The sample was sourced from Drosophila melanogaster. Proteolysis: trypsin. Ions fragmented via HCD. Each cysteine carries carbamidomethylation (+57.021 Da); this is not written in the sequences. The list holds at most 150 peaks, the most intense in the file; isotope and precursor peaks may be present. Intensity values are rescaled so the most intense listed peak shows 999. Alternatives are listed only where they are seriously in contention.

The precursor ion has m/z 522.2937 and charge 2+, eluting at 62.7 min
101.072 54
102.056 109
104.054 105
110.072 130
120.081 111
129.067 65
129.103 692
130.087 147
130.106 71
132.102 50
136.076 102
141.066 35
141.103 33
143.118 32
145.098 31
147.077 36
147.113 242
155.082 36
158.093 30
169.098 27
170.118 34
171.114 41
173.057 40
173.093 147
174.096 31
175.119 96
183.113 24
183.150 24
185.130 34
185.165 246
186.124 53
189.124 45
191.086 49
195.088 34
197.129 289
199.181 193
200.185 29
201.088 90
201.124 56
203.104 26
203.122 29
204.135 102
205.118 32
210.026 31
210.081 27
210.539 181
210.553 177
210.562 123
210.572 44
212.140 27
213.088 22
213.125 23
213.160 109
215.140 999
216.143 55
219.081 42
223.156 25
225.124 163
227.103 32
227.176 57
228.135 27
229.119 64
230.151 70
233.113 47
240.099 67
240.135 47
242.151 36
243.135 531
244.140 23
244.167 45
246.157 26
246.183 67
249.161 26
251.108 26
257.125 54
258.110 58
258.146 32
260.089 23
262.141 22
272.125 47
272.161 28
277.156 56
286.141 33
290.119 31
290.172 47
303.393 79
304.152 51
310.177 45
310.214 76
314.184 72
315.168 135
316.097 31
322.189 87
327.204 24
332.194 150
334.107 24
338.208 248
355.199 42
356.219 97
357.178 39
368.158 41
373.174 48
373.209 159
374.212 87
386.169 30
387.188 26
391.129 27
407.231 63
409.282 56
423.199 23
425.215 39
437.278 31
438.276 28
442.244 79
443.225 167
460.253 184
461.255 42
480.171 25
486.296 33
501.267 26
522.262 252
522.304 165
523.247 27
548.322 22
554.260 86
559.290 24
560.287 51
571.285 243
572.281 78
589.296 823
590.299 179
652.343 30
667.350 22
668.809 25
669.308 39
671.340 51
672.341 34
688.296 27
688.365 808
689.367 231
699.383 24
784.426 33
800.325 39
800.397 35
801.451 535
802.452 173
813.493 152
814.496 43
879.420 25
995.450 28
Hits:
1. ELLVEQQGK - 0.99
Precursor error: +6.7 ppm
Intensity explained: 60%
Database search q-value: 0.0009
Protein: GH11143p (Dci, Q8MR61)
Species: Drosophila melanogaster
Precursor neutral mass: 1042.573 Da
Stretches of unproven order: E1-L2
Fragment assignments: 215.140 a2, 589.296 y5, 688.365 y6, 129.103 y1-H2O, 801.451 y7, 243.135 b2, 338.208 b3-H2O, 185.165 int(LV-CO), 571.285 y5-H2O, 147.113 y1, 689.367 y6 iso1, 199.181 int(LL-CO), 460.253 y4, 590.299 y5 iso1, 802.452 y7 iso1, 443.225 y4-NH3, 225.124 b2-H2O, 332.194 y3, 130.087 y1-NH3, 315.168 y3-NH3, 213.160 int(LV), 102.056 a1, 204.135 y2, 356.219 b3, 442.244 y4-H2O, 314.184 y3-H2O, 130.106 y1-H2O iso1, 240.099 int(EQ-H2O), 229.119 int(VE), 258.110 int(EQ), 227.176 int(LL), 201.124 int(VE-CO), 216.143 a2 iso1, 257.125 int(QQ), 101.072 Imm-Q, 186.124 y2-H2O, 671.340 y6-NH3, 461.255 y4 iso1, 368.158 int(EQQ-H2O), 357.178 int(VEQ), 672.341 y6-NH3 iso1, 784.426 y7-NH3, 437.278 b4-H2O, 386.169 int(EQQ), 200.185 int(LL-CO) iso1, 244.140 b2 iso1